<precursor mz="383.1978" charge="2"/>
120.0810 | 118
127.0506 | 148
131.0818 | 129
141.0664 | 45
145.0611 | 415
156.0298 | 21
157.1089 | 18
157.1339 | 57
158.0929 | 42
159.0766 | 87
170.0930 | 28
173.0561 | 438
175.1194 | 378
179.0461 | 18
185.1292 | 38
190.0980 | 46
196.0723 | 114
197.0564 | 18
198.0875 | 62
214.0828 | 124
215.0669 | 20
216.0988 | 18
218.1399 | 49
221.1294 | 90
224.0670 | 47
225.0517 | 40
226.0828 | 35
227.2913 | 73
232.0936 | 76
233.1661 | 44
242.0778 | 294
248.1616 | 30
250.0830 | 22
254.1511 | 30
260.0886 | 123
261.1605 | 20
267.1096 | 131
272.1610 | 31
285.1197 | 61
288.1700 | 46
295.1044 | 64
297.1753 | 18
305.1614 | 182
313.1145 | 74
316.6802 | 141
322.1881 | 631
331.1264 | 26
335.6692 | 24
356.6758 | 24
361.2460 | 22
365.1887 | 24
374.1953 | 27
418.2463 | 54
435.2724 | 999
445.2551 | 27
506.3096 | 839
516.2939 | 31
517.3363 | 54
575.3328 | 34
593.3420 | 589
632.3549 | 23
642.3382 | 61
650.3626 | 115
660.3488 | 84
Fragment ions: F immonium 120.0810, SA-CO internal 131.0818, SA-H2O internal 141.0664, a2 145.0611, y1-H2O 157.1089, AL-CO internal 157.1339, y1-NH3 158.0929, SA internal 159.0766, b2 173.0561, y1 175.1194, AL internal 185.1292, GSA-H2O internal 198.0875, GSA internal 216.0988, a3 232.0936, LF-CO internal 233.1661, b3-H2O 242.0778, SAL-H2O internal 254.1511, b3 260.0886, LF internal 261.1605, SAL internal 272.1610, y5-H2O²⁺ 288.1700, y5²⁺ 297.1753, y2-NH3 305.1614, b4-H2O 313.1145, y6-H2O²⁺ 316.6802, y2 322.1881, b4 331.1264, precursor-H2O²⁺ 374.1953, y3-NH3 418.2463, y3 435.2724, y4 506.3096, y5-H2O 575.3328, y5 593.3420, y6-H2O 632.3549, y6 650.3626
Match: DGSALFR [99%]
Chemical formula: C33H52N10O11
Intensity explained: 80%
Cleavages seen: 6 of 6
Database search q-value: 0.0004
Observed mass: 764.381 Da
Cleavage: one end was not made by the enzyme
Order not fixed by the main ion series: none

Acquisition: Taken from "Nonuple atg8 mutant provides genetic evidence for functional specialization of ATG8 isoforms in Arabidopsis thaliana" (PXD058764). The biological material was derived from Arabidopsis thaliana. Proteolysis: trypsin. Fragmentation by HCD; spectra measured on Orbitrap Exploris 480.